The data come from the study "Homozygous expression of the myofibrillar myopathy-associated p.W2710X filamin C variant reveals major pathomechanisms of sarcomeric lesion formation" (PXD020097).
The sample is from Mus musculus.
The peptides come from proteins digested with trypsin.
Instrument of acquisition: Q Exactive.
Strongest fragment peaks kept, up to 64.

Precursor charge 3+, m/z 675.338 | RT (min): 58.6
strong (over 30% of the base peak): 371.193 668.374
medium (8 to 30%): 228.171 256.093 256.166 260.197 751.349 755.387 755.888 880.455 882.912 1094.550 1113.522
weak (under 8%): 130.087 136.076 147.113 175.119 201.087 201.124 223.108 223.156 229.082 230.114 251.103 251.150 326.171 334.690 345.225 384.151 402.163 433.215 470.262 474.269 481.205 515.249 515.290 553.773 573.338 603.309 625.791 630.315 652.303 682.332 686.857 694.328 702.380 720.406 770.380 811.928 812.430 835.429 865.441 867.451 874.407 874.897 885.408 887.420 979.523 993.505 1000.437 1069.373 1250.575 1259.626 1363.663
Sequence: (+57.02)-DTQLHLDDALRGQEDLK
Certainty: long shot, 35%
Close rivals: another sequence or form (likely, 65%)
Measured neutral mass: 2022.992 Da
Peaks accounted for: [(130.087, "y1-NH3"), (147.113, "y1"), (256.093, "b2-H2O"), (260.197, "y2"), (384.151, "b3-H2O"), (402.163, "b3"), (515.249, "b4"), (515.290, "y9++"), (630.315, "y11++"), (652.303, "b5"), (686.857, "y12++"), (755.387, "y13++"), (755.888, "y13++ 13C"), (811.928, "y14++"), (812.430, "y14++ 13C"), (867.451, "y15-NH3++"), (874.407, "b15-NH3++"), (882.912, "b15++"), (1259.626, "y11")]